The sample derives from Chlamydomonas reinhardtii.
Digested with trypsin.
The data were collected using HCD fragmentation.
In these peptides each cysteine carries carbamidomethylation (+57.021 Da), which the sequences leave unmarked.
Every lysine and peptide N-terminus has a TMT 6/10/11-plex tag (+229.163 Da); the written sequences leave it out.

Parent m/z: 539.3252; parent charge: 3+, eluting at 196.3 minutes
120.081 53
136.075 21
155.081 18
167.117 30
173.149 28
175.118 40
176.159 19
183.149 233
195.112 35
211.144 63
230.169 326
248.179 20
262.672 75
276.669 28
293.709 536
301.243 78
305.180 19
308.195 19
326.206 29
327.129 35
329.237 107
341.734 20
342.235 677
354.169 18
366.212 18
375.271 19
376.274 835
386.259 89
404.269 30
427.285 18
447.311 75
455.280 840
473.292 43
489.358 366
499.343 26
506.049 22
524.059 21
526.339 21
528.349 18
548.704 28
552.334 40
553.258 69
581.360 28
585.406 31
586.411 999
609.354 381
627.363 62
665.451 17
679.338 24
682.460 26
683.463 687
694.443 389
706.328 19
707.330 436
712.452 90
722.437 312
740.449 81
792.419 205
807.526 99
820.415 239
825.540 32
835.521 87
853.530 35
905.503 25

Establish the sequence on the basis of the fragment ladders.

Precursor m/z 539.3252, charge 3+, neutral mass 1614.954 Da.

Reading from the C-terminal end, the y series starts at water plus a proton (19.018):
y1 376.274: +357.256 = K(+229.16)
y2 489.358: +113.084 = L/I
y3 586.411: +97.053 = P
y4 683.463: +97.052 = P
From the end of the y ladder to the whole peptide (MH+): 932.50 = residues not identified by this step

b series, N-terminal residue first, counted from a proton (1.007):
b1 329.237: +328.230 = V with the terminal +229.16
b2 386.259: +57.022 = G
b3 553.258: +166.999 = S(+79.97)
b5 707.330: +154.072 = a gap, perhaps G + P
b6 820.415: +113.085 = L/I

Joining the ladders at b 820.415 and y 683.463: 113.09 = L/I

These steps get as far as VGS(+79.97)[154.072]LLPPLK, leaving the gaps open. Read L as L or I.

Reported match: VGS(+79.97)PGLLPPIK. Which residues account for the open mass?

PG accounts for the 154.072 gap (calc. 154.074).
The peptide's calculated mass is 1614.952 Da.

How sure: 99%
Matched peaks: {"internal PG": 155.081, "internal PP-CO": 167.117, "internal LP-CO": 183.149, "internal PP": 195.112, "internal LP": 211.144, "whole tag": 230.169, "y3^2": 293.709, "a1": 301.243, "internal LPP": 308.195, "b1": 329.237, "y4^2": 342.235, "y1": 376.274, "b2": 386.259, "b3-H3PO4": 455.280, "y2": 489.358, "b4-H3PO4": 552.334, "b3": 553.258, "y3": 586.411, "b5-H3PO4": 609.354, "y4-H2O": 665.451, "a5": 679.338, "y4": 683.463, "b5": 707.330, "b6-H3PO4": 722.437, "a6": 792.419, "b6": 820.415, "b7-H3PO4": 835.521}